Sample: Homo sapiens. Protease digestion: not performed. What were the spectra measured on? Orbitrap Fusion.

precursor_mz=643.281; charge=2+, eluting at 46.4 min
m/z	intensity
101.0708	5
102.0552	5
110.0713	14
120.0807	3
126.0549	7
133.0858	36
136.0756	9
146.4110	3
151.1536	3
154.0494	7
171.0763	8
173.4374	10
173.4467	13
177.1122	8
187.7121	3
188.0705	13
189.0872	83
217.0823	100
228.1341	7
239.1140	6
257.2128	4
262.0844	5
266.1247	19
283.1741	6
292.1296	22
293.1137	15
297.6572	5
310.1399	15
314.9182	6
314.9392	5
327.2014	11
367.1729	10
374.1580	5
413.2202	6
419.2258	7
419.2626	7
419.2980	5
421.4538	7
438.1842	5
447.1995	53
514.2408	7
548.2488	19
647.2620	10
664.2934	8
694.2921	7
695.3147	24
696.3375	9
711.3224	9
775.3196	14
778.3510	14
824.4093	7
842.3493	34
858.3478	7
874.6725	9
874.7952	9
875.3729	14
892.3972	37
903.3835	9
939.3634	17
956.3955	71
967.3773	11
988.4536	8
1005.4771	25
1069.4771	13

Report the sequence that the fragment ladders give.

Since the precursor at m/z 643.281 has charge 2+, its neutral mass is 1284.547 Da.

y ladder, read from the C-terminal end, beginning with water plus a proton (19.018):
y2 310.1399: +291.1221 = tentatively Q + Y, order unknown
y3 447.1995: +137.0596 = H
y4 548.2488: +101.0493 = T
y5 695.3147: +147.0659 = F
y6 842.3493: +147.0346 = M(+15.99)
y7 956.3955: +114.0462 = N
y8 1069.4771: +113.0816 = L/I
Mass difference, last y ion to MH+: 216.08 = tentatively C + L/I, or D + T, or E + S, order unknown

From these steps alone: <216.08>LNM(ox)FTH<291.1221>. L is written for L/I.

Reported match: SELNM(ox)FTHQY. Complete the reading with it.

SE weighs 216.075, for the gap of 216.08.
QY weighs 291.122, for the gap of 291.1221.
Calculated mass 1284.544 Da; observed 1284.547 Da.

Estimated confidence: firm, 99%
Peak annotations:
mz,ion
217.0823,b2
189.0872,a2
956.3955,y7
447.1995,y3
892.3972,y7-CH4SO
842.3493,y6
1005.4771,y8-CH4SO
695.3147,y5
292.1296,y2-H2O
266.1247,internal-HQ
548.2488,y4
939.3634,y7-NH3
293.1137,y2-NH3
310.1399,y2
778.3510,y6-CH4SO
110.0713,immonium H
1069.4771,y8
367.1729,internal-THQ
136.0756,immonium Y
228.1341,internal-LN
514.2408,internal-FTHQ
239.1140,internal-TH
262.0844,internal-NM(ox)
101.0708,immonium Q
102.0552,immonium E
120.0807,immonium F